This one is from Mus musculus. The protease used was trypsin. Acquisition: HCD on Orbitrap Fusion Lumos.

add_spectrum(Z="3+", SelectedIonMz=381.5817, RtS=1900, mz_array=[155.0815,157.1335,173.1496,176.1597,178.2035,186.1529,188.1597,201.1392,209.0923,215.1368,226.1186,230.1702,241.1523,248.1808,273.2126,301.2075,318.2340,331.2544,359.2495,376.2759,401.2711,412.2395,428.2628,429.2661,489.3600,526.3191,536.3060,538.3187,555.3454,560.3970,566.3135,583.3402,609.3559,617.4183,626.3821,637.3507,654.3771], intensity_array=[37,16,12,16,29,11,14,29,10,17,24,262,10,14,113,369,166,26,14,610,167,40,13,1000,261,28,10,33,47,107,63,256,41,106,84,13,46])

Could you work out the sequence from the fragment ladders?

A precursor at m/z 381.5817 with charge 3+ means a neutral mass of 1141.723 Da.

The y series is read from the C-terminus and starts from water plus a proton (19.018):
y1 376.2759: +357.2581 = K(+229.16)
y2 489.3600: +113.0841 = L/I
y3 560.3970: +71.0370 = A
y4 617.4183: +57.0213 = G
Last y ion to whole peptide (MH+): 525.31 = unidentified residues

With a proton (1.007) as the starting point, the b ladder from the N-terminus reads:
b1 301.2075: +300.2002 = A with the terminal +229.16
b2 429.2661: +128.0586 = Q
b3 526.3191: +97.0530 = P
b4 583.3402: +57.0211 = G
b5 654.3771: +71.0369 = A
Spacing between the final b ion and MH+ minus water: 470.34 = possibly K(+229.16) + L/I

Record: peptide (tmt)-AQPGALK(tmt), matched; mass 1141.722 Da, calculated. The ladders do not distinguish L from I.

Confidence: 0.99
Fragment annotation: b2 = 429.2661, y1 = 376.2759, b1 = 301.2075, whole tag = 230.1702, y2 = 489.3600, b4 = 583.3402, a2 = 401.2711, a1 = 273.2126, y3 = 560.3970, y4 = 617.4183, a5 = 626.3821, b4-NH3 = 566.3135, a4 = 555.3454, b5 = 654.3771, b2-NH3 = 412.2395, int PG = 155.0815, b3 = 526.3191, int QP = 226.1186, y1-NH3 = 359.2495, b5-NH3 = 637.3507